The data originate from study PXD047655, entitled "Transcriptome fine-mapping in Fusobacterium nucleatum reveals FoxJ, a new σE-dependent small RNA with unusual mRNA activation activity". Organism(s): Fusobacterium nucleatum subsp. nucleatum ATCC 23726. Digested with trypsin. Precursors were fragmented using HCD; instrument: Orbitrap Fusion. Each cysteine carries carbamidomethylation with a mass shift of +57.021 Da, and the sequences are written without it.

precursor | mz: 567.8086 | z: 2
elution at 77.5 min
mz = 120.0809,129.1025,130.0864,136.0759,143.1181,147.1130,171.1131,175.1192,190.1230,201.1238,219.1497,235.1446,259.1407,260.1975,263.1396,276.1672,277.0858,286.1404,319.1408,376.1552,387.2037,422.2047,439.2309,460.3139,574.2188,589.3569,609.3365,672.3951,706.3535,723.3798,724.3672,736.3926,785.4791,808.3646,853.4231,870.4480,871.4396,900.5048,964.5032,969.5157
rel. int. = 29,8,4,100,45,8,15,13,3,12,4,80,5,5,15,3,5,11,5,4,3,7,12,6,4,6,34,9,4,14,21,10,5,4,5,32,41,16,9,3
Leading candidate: AVDIM(+15.99)ESLLK, probability 0.99
Mods: oxidation on M5; Protein: Ribosome hibernation promoting factor (raiA, D5RD85); Location: 81-90
Annotation:
y1-H2O	129.1025
y1-NH3	130.0864
a2	143.1181
y1	147.1130
b2	171.1131
y2	260.1975
b3	286.1404
y4	460.3139
y5	589.3569
y6-CH4SO	672.3951
y6	736.3926
y7-CH4SO	785.4791
y8-CH4SO	900.5048
y8	964.5032
Likely interfering peptide: YVFNGIYTR, 2+, precursor 566.79. Ions: y1 175.1192, b2 263.1396, y2 276.1672, y3 439.2309, y5 609.3365, y6 723.3798, y7 870.4480, y8 969.5157